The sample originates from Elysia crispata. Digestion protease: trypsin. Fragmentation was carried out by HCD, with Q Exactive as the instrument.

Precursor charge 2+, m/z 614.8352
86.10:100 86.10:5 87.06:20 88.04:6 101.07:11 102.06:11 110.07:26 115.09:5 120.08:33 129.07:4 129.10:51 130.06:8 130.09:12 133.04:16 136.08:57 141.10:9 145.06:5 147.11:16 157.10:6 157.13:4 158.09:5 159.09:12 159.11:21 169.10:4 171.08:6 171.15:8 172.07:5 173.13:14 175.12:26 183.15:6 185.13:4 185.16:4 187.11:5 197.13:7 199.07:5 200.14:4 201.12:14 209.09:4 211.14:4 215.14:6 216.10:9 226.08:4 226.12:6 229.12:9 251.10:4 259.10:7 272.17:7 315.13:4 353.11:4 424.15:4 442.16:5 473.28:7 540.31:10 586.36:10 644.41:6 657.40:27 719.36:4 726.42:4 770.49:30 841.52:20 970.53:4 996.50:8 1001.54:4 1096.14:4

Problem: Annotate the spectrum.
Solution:
y1	175.12
y4	473.28
y5	586.36
y6	657.40
y7	770.49
y8	841.52
b2	145.06
b3	259.10
y1-NH3	158.09
b5-NH3	442.16
int(NEA)	315.13
L/I immonium	86.10
N immonium	87.06
E immonium	102.06

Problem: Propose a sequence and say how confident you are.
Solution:
#1 SGNEALALNLAR	99%

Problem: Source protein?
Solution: Dolichyl-diphosphooligosaccharide--protein glycosyltransferase 48 kDa subunit (RRG08_023381, A0AAE1BEE9), residues 263 to 274.